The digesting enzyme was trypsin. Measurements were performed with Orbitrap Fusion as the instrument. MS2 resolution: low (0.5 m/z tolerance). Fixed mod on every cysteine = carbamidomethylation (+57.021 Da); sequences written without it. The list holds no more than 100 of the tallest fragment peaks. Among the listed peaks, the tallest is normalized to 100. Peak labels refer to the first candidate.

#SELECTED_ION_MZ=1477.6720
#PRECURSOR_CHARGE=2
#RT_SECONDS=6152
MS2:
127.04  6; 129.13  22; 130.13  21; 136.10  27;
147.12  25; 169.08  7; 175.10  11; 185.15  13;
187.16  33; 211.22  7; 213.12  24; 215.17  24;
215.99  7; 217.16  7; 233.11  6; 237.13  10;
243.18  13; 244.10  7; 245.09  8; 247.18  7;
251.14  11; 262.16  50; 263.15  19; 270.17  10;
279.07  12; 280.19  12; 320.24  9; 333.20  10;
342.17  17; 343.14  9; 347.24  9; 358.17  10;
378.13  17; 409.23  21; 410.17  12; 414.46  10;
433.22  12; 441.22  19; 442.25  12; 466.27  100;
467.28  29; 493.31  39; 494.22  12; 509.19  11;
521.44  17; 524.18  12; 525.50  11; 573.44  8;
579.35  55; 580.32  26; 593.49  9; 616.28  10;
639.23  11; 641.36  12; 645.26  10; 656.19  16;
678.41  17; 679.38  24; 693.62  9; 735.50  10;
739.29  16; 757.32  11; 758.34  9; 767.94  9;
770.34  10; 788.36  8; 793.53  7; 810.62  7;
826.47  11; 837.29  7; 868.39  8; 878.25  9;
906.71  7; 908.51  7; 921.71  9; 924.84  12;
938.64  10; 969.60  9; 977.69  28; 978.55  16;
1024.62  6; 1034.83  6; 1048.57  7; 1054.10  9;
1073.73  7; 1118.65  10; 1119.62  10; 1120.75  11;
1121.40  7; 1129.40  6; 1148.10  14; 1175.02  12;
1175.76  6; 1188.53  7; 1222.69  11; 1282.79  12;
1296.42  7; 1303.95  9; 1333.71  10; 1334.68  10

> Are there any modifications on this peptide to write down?
No, none.

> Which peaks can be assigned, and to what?
y1-H2O (129.13), imm Y (136.10), y1 (147.12), a2 (187.16), b2 (215.17), y2-NH3 (245.09), y2 (262.16), b3 (378.13), y3 (409.23), y4 (466.27), y4 iso1 (467.28), b4 (493.31), b4 iso1 (494.22), y5 (579.35), y5 iso1 (580.32), b5 (656.19), y6 (678.41), b6-H2O (739.29), b6 (757.32), b7-H2O (868.39), y8 (906.71), y17^2 (977.69), y10 (1118.65), b20^2 (1188.53), y12 (1333.71), y12 iso1 (1334.68)

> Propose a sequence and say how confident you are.
DVYDYTEDPTVHWNTPDEVVIGFDK (confidence 99%)

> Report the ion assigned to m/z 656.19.
The m/z 656.19 peak is b5, meaning the first 5 residues (DVYDY), charge 1+.